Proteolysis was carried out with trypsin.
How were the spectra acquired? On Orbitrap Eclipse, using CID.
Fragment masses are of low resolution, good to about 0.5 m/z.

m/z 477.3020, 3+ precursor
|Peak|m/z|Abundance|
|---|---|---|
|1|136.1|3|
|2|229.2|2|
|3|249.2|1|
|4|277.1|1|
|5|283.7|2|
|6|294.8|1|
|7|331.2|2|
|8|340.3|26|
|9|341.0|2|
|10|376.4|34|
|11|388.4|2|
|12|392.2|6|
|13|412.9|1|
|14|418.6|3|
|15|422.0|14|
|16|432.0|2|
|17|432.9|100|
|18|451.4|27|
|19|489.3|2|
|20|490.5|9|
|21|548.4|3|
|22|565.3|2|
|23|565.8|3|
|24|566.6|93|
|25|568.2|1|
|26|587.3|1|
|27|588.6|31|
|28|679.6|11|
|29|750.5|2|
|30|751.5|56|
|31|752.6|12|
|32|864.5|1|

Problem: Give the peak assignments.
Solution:
mz,ion
136.1,immonium Y
340.3,y3++
376.4,b4++
418.6,b1
422.0,y4++
432.9,b5++
451.4,y1
489.3,b2
490.5,b6++
548.4,y2-H2O
566.6,y2
588.6,b3
679.6,y3
751.5,b4
752.6,b4 M+1

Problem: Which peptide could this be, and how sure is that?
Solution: (tmtpro)-LAVYIDK(tmtpro) 99%

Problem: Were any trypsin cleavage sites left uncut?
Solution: Zero.

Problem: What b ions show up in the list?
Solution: b1, b2, b3, b4, b5 and b6.